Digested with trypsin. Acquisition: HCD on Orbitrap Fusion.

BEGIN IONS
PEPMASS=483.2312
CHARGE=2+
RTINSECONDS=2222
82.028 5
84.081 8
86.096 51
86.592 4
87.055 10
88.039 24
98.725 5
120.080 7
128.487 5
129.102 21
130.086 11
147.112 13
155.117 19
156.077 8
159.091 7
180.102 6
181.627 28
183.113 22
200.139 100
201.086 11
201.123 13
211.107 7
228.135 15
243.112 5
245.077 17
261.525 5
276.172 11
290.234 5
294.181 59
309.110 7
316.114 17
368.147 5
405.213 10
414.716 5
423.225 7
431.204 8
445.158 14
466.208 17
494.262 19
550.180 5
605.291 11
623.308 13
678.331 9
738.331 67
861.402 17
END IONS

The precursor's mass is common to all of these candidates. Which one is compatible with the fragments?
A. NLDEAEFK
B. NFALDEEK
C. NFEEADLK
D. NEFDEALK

Answer: A
For the b and y ions, the match counts are 7 for A, 1 for B, 1 for C and 1 for D.

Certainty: very strong, 99%
Identified fragments:
84.081: Imm-K-NH3
86.096: Imm-L/I
87.055: a(1)
88.039: Imm-D
120.080: Imm-F
129.102: y(1)-H2O
130.086: y(1)-NH3
147.112: y(1)
200.139: a(2)
201.086: internal EA
211.107: b(2)-NH3
228.135: b(2)
245.077: internal DE
276.172: y(2)-H2O
294.181: y(2)
316.114: internal DEA
405.213: y(3)-H2O
423.225: y(3)
445.158: internal DEAE
494.262: y(4)
605.291: y(5)-H2O
623.308: y(5)
738.331: y(6)